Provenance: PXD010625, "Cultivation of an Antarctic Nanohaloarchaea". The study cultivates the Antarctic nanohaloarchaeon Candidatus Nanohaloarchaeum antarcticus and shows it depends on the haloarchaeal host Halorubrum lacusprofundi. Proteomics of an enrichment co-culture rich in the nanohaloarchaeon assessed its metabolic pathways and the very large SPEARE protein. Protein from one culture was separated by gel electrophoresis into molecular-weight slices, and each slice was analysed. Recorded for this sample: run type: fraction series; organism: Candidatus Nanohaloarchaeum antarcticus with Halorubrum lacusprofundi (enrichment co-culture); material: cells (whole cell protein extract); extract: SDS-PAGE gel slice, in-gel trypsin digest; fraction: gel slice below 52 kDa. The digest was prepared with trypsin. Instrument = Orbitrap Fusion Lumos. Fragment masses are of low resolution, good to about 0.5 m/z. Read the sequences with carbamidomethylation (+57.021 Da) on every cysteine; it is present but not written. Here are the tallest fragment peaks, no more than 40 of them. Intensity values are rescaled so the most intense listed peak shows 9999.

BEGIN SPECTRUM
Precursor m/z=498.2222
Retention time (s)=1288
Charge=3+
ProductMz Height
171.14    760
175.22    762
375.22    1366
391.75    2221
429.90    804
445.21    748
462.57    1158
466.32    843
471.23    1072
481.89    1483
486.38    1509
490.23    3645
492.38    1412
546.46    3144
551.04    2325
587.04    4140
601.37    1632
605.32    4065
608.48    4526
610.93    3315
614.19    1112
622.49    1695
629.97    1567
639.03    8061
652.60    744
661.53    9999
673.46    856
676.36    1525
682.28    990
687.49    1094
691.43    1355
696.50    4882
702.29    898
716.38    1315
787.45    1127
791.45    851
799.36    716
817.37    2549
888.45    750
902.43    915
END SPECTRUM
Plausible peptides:
- TDTRIDDADDAER (0.99)
PTMs: none; Chemical formula: C57H93N19O28; Error: +0.7 ppm; Matched intensity: 41%; Measured neutral mass: 1491.645 Da
Fragment assignments: y11^2 = 639.03, y12^2 = 696.50, y5 = 605.32, y4 = 490.23, b7 = 817.37, y11-H2O^2 = 629.97, y6 = 676.36, parent-H2O^3 = 492.38, y3 = 375.22, y12-H2O^2 = 687.49, b6 = 702.29, y7 = 791.45, y1 = 175.22, b8 = 888.45, b7-H2O = 799.36